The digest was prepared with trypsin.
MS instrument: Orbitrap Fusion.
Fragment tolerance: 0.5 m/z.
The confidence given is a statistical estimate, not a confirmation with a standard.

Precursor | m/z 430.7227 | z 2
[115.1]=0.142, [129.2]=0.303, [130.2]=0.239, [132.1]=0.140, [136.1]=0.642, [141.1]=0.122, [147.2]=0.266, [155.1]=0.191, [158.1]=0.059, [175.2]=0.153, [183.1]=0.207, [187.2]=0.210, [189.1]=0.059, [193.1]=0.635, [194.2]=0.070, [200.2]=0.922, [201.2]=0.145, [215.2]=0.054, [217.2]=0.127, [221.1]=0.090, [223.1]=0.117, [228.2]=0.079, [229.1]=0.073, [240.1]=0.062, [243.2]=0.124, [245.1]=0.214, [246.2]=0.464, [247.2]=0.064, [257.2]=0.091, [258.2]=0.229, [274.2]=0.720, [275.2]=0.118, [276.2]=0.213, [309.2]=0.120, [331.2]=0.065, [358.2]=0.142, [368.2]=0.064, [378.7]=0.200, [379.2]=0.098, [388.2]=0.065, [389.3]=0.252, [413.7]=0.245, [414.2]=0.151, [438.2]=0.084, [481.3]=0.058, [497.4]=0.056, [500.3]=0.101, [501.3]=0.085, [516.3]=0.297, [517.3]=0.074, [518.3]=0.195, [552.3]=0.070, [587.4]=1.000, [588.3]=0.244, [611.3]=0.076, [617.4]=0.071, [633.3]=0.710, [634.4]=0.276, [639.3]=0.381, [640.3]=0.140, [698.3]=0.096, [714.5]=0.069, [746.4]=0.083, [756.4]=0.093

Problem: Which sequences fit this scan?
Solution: NIDELEK (high)

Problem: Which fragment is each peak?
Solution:
- 200.2: a2+
- 633.3: y5+
- 129.2: y1-H2O+
- 634.4: y5+ M+1
- 147.2: y1+
- 389.3: y3+
- 258.2: y2-H2O+
- 276.2: y2+
- 518.3: y4+
- 500.3: y4-H2O+
- 746.4: y6+
- 228.2: b2+
- 714.5: b6+

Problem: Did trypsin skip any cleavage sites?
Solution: Missed cleavages: none.

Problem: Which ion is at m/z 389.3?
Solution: You are looking at y3+ at m/z 389.3, which corresponds to the last 3 residues (LEK), charge 1+.

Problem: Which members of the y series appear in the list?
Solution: y1, y2, y3, y4, y5 and y6.

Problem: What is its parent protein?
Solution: Glutamyl-tRNA(Gln) amidotransferase subunit D (gatD, A9A139), residues 79 to 85.